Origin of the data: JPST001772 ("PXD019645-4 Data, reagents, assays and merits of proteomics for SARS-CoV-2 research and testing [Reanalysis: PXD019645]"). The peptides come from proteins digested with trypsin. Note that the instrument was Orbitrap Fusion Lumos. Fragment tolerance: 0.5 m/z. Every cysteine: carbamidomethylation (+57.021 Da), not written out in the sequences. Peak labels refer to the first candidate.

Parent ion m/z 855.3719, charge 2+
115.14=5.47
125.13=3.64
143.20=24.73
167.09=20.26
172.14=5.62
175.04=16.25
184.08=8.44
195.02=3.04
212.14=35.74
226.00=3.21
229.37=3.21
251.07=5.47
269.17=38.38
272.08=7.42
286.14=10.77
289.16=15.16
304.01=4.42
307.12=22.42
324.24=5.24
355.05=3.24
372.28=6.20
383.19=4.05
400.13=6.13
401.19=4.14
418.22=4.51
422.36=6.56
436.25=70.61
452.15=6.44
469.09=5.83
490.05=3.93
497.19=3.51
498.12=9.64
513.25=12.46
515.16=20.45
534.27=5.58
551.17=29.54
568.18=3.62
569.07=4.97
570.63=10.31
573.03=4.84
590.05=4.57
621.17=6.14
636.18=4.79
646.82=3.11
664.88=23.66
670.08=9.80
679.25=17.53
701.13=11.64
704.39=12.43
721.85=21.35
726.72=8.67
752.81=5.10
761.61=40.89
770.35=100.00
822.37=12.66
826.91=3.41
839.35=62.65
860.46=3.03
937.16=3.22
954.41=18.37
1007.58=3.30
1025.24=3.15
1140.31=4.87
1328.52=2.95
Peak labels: y1 175.04; y2 289.16; y3 436.25; y4 551.17; y5 679.25; y6 839.35; y7 954.41; y8 2+ 513.25; y9 2+ 570.63; y10 2+ 636.18; y11 1328.52; y11 2+ 664.88; y12 2+ 721.85; y13 2+ 770.35; y14 2+ 826.91; y2-NH3 272.08; y3-H2O 418.22; y4-NH3 534.27; y6-NH3 822.37; a2 143.20
Sequence: GLPNGMDADCKDFNR (prob. 99%)
Modifications: only the fixed ones | Molecular formula: C69H108N22O25S2 | Calculated mass: 1708.7297 Da | Share of listed intensity explained: 54% | Cleavages seen: 14 of 14 | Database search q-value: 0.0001